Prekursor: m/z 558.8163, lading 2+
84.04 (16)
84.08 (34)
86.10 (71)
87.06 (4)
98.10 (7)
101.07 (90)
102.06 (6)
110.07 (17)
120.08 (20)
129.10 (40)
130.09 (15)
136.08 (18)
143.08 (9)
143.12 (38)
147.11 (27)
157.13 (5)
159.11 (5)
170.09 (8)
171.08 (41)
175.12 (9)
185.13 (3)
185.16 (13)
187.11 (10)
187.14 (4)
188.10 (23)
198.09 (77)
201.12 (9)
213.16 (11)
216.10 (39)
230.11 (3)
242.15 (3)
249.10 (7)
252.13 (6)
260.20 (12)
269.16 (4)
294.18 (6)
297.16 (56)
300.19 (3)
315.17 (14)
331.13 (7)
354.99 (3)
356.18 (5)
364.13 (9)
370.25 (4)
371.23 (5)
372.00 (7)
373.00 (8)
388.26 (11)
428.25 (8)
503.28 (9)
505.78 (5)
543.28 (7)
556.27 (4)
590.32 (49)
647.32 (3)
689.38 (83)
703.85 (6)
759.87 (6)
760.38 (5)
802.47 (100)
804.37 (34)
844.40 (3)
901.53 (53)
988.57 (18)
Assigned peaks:
84.04	Imm-Q-NH3
84.08	Imm-K-NH3
86.10	Imm-L/I
101.07	a1
129.10	y1-H2O
130.09	y1-NH3
147.11	y1
159.11	SV-CO internal
185.16	VI-CO internal
187.11	SV internal
188.10	a2
198.09	b2-H2O
213.16	VI internal
216.10	b2
242.15	QL internal
260.20	y2
297.16	b3-H2O
300.19	SVI internal
315.17	b3
331.13	SDQ internal
370.25	y3-H2O
371.23	y3-NH3
388.26	y3
428.25	b4
503.28	y4
590.32	y5
689.38	y6
802.47	y7
901.53	y8
988.57	y9
Matches:
1) [+57.0215]-ASVIVSDQLK	strong
PTMs: carbamidomethylation on the N-terminus | Monoisotopic mass: 1115.6186 Da | Mass error: -0.5 ppm | Bonds covered: 9 of 9 | Source protein: Ppx/GppA phosphatase family protein (SAMN05444388_10119, A0A1M5FMY7) | Location: 85-94 | Species: Flavobacterium johnsoniae | Observed mass: 1115.618 Da

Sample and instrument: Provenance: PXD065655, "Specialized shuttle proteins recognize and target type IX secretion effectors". Sample origin: Flavobacterium johnsoniae. Experimental condition: strain: CJ1827 (streptomycin-resistant derivative of ATCC 17061); material: cell lysate; medium: Casitone Yeast Extract (CYE); extract: anti-GFP co-immunoprecipitation after DSSO cross-linking. Digestion: trypsin. The mass spectrometer was Q Exactive Plus. Where isotope peaks gave a fragment's charge, it was converted to its singly charged m/z.